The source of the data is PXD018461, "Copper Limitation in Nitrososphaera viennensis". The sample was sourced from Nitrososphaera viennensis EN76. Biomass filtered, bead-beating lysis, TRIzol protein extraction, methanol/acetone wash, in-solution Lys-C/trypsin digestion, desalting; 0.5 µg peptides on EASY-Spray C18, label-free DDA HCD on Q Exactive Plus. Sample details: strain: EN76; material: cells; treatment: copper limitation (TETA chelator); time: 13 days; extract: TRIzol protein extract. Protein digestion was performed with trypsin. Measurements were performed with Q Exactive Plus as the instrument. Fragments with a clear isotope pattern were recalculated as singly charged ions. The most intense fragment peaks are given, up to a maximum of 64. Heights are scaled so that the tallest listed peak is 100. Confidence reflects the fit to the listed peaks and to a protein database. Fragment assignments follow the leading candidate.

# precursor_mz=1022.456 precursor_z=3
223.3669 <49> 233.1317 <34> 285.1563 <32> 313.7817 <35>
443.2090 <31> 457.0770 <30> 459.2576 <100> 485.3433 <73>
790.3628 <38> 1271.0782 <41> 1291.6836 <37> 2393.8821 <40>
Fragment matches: y4 = 459.2576; y7 = 790.3628
Candidate: MISYGNRSDVDEADM(ox)IWYLSEDPNTK, probability 0.40; or M(ox)ISYGNRSDVDEADMIWYLSEDPNTK, probability 0.20
These differ only in where the modification sits.